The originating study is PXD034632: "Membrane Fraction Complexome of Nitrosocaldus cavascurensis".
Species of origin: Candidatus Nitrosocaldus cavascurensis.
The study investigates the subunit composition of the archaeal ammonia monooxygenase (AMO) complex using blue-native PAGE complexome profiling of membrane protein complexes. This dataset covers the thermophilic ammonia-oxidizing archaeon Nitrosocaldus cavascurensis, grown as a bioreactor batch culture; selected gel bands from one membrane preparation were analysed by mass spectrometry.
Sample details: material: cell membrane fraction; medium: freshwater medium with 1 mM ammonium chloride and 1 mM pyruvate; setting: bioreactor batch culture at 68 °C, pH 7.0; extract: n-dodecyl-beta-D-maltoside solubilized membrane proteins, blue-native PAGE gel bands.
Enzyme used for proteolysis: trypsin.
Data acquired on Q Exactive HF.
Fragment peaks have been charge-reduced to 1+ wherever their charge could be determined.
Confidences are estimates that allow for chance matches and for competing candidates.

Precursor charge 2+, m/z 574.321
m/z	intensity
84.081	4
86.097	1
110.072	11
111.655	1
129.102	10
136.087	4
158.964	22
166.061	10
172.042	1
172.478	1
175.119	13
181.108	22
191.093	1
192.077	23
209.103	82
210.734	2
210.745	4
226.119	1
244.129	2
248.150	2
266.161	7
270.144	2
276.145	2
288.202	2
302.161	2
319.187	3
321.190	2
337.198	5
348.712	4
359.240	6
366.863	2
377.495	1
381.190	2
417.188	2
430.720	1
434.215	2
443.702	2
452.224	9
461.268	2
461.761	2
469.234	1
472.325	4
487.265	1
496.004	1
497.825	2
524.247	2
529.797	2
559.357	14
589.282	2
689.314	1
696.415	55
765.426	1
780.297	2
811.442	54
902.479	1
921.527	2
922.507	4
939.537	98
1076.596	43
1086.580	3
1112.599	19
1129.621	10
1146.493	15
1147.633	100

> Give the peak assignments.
{"175.119": "y1", "288.202": "y2", "359.240": "y3", "472.325": "y4", "559.357": "y5", "696.415": "y6", "348.712": "y6++", "811.442": "y7", "939.537": "y8", "1076.596": "y9", "209.103": "b2", "337.198": "b3", "452.224": "b4", "589.282": "b5", "430.720": "b8++", "487.265": "b9++", "921.527": "y8-H2O", "922.507": "y8-NH3", "461.268": "y8-H2O++", "461.761": "y8-NH3++", "529.797": "y9-H2O++", "191.093": "b2-H2O", "319.187": "b3-H2O", "434.215": "b4-H2O", "181.108": "a2", "1147.633": "precursor", "244.129": "internal KD", "266.161": "internal HK", "381.190": "internal HKD", "84.081": "K-NH3 immonium", "86.097": "L/I immonium", "110.072": "H immonium"}

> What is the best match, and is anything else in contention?
AHKDHSIALR [near certain]

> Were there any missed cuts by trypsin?
The number of missed sites is 1: after K3.